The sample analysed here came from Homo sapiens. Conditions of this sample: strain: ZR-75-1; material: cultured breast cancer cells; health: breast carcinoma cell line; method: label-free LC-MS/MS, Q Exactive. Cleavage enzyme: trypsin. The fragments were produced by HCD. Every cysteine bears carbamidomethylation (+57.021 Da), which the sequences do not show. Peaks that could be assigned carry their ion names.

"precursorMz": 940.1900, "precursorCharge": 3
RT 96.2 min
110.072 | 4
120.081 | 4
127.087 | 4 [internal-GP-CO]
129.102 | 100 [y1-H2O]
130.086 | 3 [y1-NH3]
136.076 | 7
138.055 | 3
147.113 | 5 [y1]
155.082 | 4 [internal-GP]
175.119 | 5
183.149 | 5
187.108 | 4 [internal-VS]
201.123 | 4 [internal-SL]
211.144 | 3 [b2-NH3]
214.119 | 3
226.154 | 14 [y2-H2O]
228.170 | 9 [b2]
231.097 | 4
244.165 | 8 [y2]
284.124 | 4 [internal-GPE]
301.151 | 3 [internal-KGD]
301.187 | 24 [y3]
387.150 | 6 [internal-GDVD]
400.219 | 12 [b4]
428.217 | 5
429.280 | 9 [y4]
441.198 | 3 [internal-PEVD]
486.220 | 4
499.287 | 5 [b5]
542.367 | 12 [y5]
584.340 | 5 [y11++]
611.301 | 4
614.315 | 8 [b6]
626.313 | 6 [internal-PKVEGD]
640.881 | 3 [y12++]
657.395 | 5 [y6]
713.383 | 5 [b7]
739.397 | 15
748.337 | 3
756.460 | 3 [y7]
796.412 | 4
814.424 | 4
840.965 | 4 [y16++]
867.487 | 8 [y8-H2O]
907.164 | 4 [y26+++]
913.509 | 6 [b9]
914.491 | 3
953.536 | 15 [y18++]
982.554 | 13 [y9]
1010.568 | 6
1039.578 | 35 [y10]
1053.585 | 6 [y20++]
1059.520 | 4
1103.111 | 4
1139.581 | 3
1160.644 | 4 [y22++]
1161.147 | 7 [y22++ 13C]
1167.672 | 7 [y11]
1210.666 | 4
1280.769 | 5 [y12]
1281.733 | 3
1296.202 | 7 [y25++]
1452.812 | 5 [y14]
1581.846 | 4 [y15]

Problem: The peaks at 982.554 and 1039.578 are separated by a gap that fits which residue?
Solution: Observed difference: 57.024. Matching residue: glycine (G). Residue mass: 57.021.

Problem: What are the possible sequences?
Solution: VKGDVDVSLPKVEGDLKGPEVDIKGPK
Match probability: 0.99
Next best: none